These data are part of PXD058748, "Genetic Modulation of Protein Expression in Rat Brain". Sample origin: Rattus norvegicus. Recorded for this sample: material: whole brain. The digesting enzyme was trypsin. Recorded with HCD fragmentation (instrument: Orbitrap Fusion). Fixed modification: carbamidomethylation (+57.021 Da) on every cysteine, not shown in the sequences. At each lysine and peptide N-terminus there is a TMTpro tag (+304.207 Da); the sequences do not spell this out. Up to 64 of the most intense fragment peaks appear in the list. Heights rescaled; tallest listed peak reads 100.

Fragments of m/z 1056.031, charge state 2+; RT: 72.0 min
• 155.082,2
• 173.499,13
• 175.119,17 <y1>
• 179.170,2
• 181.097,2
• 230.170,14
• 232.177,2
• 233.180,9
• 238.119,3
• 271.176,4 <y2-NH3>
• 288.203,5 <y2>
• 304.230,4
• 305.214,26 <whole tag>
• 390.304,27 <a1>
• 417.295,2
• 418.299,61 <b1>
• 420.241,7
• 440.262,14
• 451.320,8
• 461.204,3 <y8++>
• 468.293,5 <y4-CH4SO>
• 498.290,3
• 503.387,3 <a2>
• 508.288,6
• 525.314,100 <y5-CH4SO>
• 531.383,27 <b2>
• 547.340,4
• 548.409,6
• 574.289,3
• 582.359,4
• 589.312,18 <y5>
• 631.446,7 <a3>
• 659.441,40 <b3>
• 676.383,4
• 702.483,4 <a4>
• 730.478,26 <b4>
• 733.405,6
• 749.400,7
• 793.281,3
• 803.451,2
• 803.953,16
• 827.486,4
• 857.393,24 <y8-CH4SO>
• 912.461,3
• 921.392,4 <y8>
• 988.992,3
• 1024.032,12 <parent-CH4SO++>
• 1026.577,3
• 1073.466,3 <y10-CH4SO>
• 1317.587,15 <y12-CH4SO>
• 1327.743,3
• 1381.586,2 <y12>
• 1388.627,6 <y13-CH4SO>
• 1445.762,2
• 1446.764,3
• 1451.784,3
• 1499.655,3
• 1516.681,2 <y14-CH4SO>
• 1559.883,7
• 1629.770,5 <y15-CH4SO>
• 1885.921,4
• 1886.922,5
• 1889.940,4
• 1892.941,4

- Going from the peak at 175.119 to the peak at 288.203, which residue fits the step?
  The distance between the peaks is 113.084, which fits the residue mass of leucine or isoleucine (L/I), 113.084.

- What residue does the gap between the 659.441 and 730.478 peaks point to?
  A residue mass of 71.037, that of alanine (A), matches the observed gap of 71.037.

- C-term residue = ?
  Arginine, R.

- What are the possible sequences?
  LLQAPFTDCGDGPM(+15.99)LR, 99%

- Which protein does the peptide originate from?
  Inositol 1,4,5-trisphosphate-gated calcium channel ITPR1 (Itpr1, P29994), residues 522 to 537.

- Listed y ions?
  y1, y2, y5, y8 and y12.

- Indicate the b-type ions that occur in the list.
  b1, b2, b3 and b4.